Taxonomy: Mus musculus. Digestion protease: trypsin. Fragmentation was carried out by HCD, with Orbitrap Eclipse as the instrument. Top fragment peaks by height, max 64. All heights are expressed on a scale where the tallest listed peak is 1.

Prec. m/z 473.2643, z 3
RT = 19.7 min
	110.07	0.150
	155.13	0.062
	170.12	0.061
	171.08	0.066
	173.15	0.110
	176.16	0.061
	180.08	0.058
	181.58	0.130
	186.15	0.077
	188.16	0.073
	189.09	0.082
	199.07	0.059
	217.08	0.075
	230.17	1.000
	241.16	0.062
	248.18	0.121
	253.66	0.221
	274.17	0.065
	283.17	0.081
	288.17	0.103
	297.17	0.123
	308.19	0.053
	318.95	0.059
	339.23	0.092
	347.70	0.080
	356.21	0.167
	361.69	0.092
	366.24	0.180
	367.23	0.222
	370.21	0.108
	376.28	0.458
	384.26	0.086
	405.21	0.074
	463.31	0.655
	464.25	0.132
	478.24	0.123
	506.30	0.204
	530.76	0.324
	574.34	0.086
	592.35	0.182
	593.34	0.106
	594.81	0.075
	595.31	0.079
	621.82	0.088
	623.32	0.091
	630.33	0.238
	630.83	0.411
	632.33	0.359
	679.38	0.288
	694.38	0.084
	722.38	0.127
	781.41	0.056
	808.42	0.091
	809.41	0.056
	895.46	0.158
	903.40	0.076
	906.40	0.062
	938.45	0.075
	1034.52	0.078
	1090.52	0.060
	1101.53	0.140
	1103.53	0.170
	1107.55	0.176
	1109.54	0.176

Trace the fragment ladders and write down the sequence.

For precursor m/z 473.2643 and charge 3+: neutral mass 1416.771 Da.

The y series is read from the C-terminus and starts from water plus a proton (19.018):
y1 376.28: +357.26 = K(+229.16)
y2 463.31: +87.03 = S
y3 592.35: +129.04 = E
y4 679.38: +87.03 = S
y5 808.42: +129.04 = E
y6 895.46: +87.04 = S
Step from the final y ion to the whole peptide (MH+): 522.32 = perhaps H + R, after taking off the terminal +229.16 (order unknown)

Result: [522.32]SESESK(tmt), incomplete where a mass is shown.

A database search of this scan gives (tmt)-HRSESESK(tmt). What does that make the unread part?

(tmt)-HR weighs 522.323, for the gap of 522.32.
Its calculated mass is 1416.773 Da, and the precursor gives 1416.771.

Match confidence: 99%
Peak annotations: 376.28 [y1 +K(tmt)] | 463.31 [y2 +S] | 592.35 [y3 +E] | 679.38 [y4 +S] | 808.42 [y5 +E] | 895.46 [y6 +S] | 367.23 [b1 +(tmt)-H] | 370.21 [b4++ +RSE] | 478.24 [b6++ +SE] | 574.34 [y3-H2O] | 288.17 [y3-NH3++] | 1034.52 [y7-NH3] | 506.30 [b2-NH3] | 253.66 [b2-NH3++] | 593.34 [b3-NH3] | 297.17 [b3-NH3++] | 722.38 [b4-NH3] | 361.69 [b4-NH3++] | 809.41 [b5-NH3] | 405.21 [b5-NH3++] | 938.45 [b6-NH3] | 339.23 [a1] | 189.09 [int(SE-CO)] | 199.07 [int(SE-H2O)] | 217.08 [int(SE)] | 110.07 [immonium H] | 230.17 [whole tag]